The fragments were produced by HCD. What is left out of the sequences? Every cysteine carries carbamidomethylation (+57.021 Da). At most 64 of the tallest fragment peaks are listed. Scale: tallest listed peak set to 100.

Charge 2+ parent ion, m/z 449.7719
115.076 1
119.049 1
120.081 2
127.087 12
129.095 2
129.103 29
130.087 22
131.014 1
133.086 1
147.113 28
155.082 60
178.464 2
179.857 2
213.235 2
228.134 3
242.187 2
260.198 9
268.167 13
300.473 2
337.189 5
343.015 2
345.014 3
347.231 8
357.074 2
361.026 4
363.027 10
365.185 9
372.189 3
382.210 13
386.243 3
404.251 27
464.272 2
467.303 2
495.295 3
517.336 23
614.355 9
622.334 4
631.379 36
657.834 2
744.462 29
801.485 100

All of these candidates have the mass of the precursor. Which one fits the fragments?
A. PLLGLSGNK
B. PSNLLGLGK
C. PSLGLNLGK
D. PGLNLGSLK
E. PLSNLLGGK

(D)
Per candidate, the matched b and y ions number 2 for A, 2 for B, 2 for C, 12 for D and 2 for E.

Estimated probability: 99%
Labelled peaks:
| m/z | ion |
|---|---|
| 127.09 | a2 |
| 129.10 | y1-H2O |
| 130.09 | y1-NH3 |
| 147.11 | y1 |
| 155.08 | b2 |
| 228.13 | LN internal |
| 242.19 | y2-H2O |
| 260.20 | y2 |
| 268.17 | b3 |
| 347.23 | y3 |
| 365.19 | b4-NH3 |
| 372.19 | NLGS internal |
| 382.21 | b4 |
| 386.24 | y4-H2O |
| 404.25 | y4 |
| 467.30 | a5 |
| 495.30 | b5 |
| 517.34 | y5 |
| 614.36 | y6-NH3 |
| 631.38 | y6 |
| 744.46 | y7 |
| 801.49 | y8 |